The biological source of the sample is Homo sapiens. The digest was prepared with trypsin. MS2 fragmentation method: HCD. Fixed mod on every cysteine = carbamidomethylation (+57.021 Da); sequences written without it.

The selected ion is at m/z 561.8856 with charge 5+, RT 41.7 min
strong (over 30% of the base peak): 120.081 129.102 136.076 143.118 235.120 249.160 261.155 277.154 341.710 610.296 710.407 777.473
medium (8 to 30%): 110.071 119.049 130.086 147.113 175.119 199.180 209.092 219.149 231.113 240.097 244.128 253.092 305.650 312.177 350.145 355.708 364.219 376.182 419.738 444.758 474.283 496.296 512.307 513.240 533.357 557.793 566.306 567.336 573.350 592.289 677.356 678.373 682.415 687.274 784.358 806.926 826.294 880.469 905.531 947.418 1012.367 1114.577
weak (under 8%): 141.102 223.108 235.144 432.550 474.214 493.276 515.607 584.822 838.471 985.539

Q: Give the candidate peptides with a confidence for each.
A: GIFRVHQFEKIEQFVYSSPHDNK (99%)

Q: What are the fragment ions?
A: 110.071 is imm H, 120.081 is imm F, 129.102 is y1-H2O+, 130.086 is y1-NH3+, 136.076 is imm Y, 143.118 is a2+, 147.113 is y1+, 235.120 is int(PH), 244.128 is y2-NH3+, 253.092 is int(HD), 261.155 is y2+, 305.650 is y5++, 350.145 is int(PHD), 355.708 is b6++, 376.182 is y3+, 419.738 is b7++, 474.214 is y8++, 474.283 is b4+, 493.276 is b8++, 513.240 is y4+, 557.793 is b9++, 573.350 is b5+, 592.289 is y5-H2O+, 610.296 is y5+, 678.373 is b11++, 682.415 is a6+, 710.407 is b6+, 784.358 is y7+, 806.926 is b13++, 838.471 is b7+, 880.469 is b14++, 947.418 is y8+, 985.539 is b8+, 1114.577 is b9+